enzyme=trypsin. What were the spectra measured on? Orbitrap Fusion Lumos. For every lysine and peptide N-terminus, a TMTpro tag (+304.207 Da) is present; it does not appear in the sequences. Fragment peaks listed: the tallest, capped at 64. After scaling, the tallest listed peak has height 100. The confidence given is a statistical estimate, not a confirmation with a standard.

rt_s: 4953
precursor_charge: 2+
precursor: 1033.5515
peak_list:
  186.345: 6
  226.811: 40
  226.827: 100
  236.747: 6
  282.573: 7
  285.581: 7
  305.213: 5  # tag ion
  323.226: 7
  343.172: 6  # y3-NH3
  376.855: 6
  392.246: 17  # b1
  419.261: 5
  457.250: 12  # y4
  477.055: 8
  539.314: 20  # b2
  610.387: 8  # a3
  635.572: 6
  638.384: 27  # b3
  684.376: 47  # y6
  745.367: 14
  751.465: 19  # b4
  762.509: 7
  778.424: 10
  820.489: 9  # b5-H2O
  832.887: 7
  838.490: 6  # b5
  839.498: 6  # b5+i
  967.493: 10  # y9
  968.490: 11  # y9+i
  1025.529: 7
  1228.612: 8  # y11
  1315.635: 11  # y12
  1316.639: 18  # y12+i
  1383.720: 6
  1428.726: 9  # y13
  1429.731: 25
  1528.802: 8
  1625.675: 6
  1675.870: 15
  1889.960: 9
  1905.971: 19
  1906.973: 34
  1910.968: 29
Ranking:
1. SFVLSFNPADVQPNAR | high
PTMs: only the fixed ones; Formula: C87[13C]7H145N23[15N]2O27; Precursor mass error: -1.6 ppm; Explained intensity: 39%